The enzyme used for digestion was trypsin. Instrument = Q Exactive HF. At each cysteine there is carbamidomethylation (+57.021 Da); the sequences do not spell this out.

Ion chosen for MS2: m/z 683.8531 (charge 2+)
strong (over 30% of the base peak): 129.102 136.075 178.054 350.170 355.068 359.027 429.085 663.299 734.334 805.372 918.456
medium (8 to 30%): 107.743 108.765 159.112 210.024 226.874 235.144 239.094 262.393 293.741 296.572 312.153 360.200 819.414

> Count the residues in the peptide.
Peptide length = 13 residues.

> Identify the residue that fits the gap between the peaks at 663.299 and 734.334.
The step is 71.035; alanine (A) has residue mass 71.037 and matches it.

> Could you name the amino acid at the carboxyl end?
Arginine [R].

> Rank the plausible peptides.
* SVYVLAASTDQGR - very high, 99%

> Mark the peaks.
- 136.075: imm Y
- 805.372: y8
- 350.170: b3
- 734.334: y7
- 918.456: y9
- 663.299: y6
- 360.200: y3
- 159.112: a2

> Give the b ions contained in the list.
b3.

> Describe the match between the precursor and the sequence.
m/z calculated: 683.8517. Resulting error: +2.1 ppm.

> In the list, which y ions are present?
y3, y6, y7, y8 and y9.